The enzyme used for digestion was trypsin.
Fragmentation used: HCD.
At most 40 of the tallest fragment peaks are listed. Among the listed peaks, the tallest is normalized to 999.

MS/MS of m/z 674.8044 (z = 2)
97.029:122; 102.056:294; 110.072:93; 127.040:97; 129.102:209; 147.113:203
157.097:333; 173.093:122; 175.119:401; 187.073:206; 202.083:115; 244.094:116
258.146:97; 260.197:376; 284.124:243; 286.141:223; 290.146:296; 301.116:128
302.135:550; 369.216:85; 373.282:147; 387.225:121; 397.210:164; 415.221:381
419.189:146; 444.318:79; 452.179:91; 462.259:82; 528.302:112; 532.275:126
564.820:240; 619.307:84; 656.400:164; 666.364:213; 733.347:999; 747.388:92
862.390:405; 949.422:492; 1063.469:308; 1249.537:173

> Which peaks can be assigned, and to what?
y1 at 175.119, y2 at 290.146, y3 at 419.189, y4 at 532.275, y5 at 619.307, y7 at 733.347, y8 at 862.390, y9 at 949.422, y10 at 1063.469, y12 at 1249.537, b2 at 157.097, b3 at 286.141, a2 at 129.102, a3 at 258.146, GE internal at 187.073, NS internal at 202.083, EN internal at 244.094, GEN internal at 301.116, Imm-E at 102.056

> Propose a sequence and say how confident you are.
VGENSEGGSLEDR, probability 99%

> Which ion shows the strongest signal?
The signal at m/z 733.347 is annotated y7: the last 7 residues (GGSLEDR), charge 1+.